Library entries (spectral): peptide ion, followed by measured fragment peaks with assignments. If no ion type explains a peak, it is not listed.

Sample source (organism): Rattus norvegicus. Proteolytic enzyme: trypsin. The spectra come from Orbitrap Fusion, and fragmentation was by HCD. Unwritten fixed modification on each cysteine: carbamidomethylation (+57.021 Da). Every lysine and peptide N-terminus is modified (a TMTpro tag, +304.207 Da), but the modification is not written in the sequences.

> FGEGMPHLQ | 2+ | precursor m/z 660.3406
120.081	2	imm F
147.076	9	y1
187.072	1	internal GE
207.124	50	internal PH-CO
223.155	4	internal HL-CO
235.119	54	internal PH
243.134	2	y2-NH3
244.093	1	internal GEG
251.150	8	internal HL
260.160	10	y2
305.214	6	cleaved tag
348.203	10	internal PHL
397.220	11	y3
423.181	2	internal GMPH
424.288	4	a1
452.283	11	b1
476.262	2	y4-H2O
494.272	20	y4
509.304	6	b2
530.764	17	b7++
587.306	2	b8++
610.353	2	a3
638.347	11	b3
667.374	1	a4
677.358	2	b4-H2O
682.335	1	y6
695.368	85	b4
798.414	26	a5
808.398	2	b5-H2O
826.409	100	b5
868.399	1	y8
923.462	2	b6
Reliability: 99%

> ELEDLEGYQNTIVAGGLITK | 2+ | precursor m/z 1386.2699
136.076	9	imm Y
299.172	7	internal AGGL
305.214	47	cleaved tag
406.261	10	a1
434.257	52	b1
451.320	100	y1
519.348	7	a2
547.342	23	b2
552.367	76	y2
665.451	42	y3
676.383	22	b3
778.535	13	y4
791.410	94	b4
835.556	18	y5
876.501	7	a5
892.577	35	y6
904.493	30	b5
963.615	46	y7
1005.540	9	a6
1033.536	48	b6
1062.685	17	y8
1090.558	20	b7
1253.625	17	b8
1254.620	18	b8 isotope
1381.675	12	b9
Reliability: 99%

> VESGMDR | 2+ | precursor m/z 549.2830
158.092	12	y1-NH3
175.119	100	y1
273.119	15	y2-NH3
305.214	16	cleaved tag
376.288	11	a1
404.283	26	b1
461.182	4	y4-NH3
533.325	18	b2
540.277	5	parent-H2O++
565.240	32	y5
620.357	6	b3
677.256	6	y6-NH3
677.378	16	b4
694.282	9	y6
808.419	6	b5
923.450	7	b6
Reliability: 98%

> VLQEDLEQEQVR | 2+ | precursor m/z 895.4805
158.092	10	y1-NH3
175.119	41	y1
274.187	10	y2
305.214	77	cleaved tag
376.288	47	a1
402.246	20	y3
404.283	100	b1
517.367	31	b2
645.424	12	b3
659.347	25	y5
889.495	24	b5
901.474	48	y7
1016.498	8	y8
1145.546	8	y9
1146.546	10	y9 isotope
1273.596	9	y10
1274.608	10	y10 isotope
Reliability: 99%

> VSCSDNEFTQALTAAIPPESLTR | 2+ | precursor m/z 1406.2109
173.092	2	internal TA
175.119	10	y1
248.070	2	internal SC
276.167	3	y2
305.214	15	cleaved tag
324.155	4	internal PPE
376.288	20	a1
389.250	3	y3
404.283	31	b1
427.220	2	internal PESL
450.129	2	internal SCSD
476.282	18	y4
491.315	8	b2
524.270	4	internal PPESL
623.351	4	a3
625.318	2	internal PPESLT
651.345	4	b3
702.378	12	y6
710.384	2	a4
738.379	4	b4
781.420	5	y7-H2O
782.404	16	y7-NH3
799.430	100	y7
853.404	18	b5
912.514	7	y8
967.445	5	b6
983.551	7	y9
1054.587	8	y10
1068.493	4	a7
1096.489	11	b7
1155.635	10	y11
1215.560	2	a8
1243.558	5	b8
1268.719	5	y12
1326.595	3	b9-H2O
1339.753	4	y13
1340.757	5	y13 isotope
1344.609	3	b9
1345.608	4	b9 isotope
1467.815	2	y14
1568.870	2	y15
1569.864	2	y15 isotope
Reliability: 99%

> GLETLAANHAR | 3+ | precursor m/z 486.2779
158.092	3	y1-NH3
175.119	31	y1
187.144	11	internal TL-CO
192.111	7	y3++
209.103	4	internal HA
215.139	3	internal TL
240.619	8	y4-NH3++
246.156	9	y2
252.109	7	internal NH
276.137	4	y5-NH3++
284.651	7	y5++
305.214	24	cleaved tag
311.657	3	y6-NH3++
320.170	7	y6++
323.146	11	internal ANH
362.236	38	b1
366.188	18	y3-NH3
383.215	16	y3
394.183	8	internal AANH
427.237	3	y8++
447.325	18	a2
475.320	58	b2
480.231	10	y4-NH3
497.258	24	y4
551.269	6	y5-NH3
568.295	46	y5
576.368	14	a3
604.362	100	b3
622.305	13	y6-NH3
639.332	70	y6
677.415	9	a4
687.399	33	b4-H2O
705.410	55	b4
735.393	4	y7-NH3
752.416	15	y7
853.463	6	y8
Reliability: 99%